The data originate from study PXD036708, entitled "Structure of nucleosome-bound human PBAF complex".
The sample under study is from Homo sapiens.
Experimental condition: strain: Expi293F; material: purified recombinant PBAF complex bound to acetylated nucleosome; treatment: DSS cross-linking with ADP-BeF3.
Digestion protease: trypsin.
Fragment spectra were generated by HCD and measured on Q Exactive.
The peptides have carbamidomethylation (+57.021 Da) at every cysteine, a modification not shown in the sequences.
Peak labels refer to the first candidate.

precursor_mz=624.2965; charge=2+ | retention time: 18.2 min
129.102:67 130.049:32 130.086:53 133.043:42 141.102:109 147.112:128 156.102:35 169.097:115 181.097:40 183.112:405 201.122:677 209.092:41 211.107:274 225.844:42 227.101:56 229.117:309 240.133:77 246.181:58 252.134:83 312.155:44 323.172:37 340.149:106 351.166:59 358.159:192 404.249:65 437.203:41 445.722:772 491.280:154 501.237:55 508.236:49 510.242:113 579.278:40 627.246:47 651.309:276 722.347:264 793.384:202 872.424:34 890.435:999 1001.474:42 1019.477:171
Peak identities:
y1 +K	147.11
y2 +V	246.18
y4 +GT	404.25
y5 +S	491.28
y6 +C	651.31
y7 +A	722.35
y8 +A	793.38
y9 +P	890.44
y9(2+)	445.72
y10 +E	1019.48
y10(2+)	510.24
b2 +EV	229.12
b3 +E	358.16
y1-H2O	129.10
y1-NH3	130.09
y9-H2O	872.42
y10-H2O	1001.47
y10-H2O(2+)	501.24
b2-H2O	211.11
b3-H2O	340.15
b4-H2O	437.20
b5-H2O	508.24
b6-H2O	579.28
a2	201.12
PA-CO internal	141.10
PA internal	169.10
EP-H2O internal	209.09
EP internal	227.10
PAA internal	240.13
C(cam) immonium	133.04
Putative peptide: EVEPAACSGTVK
Chance of being right: 99%
Molecular formula: C51H86N14O20S
Explained intensity: 87%
Bond coverage: 9 of 11
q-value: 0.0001
Neutral mass: 1246.578 Da
Order not fixed by the main ion series: E1-V2, G9-T10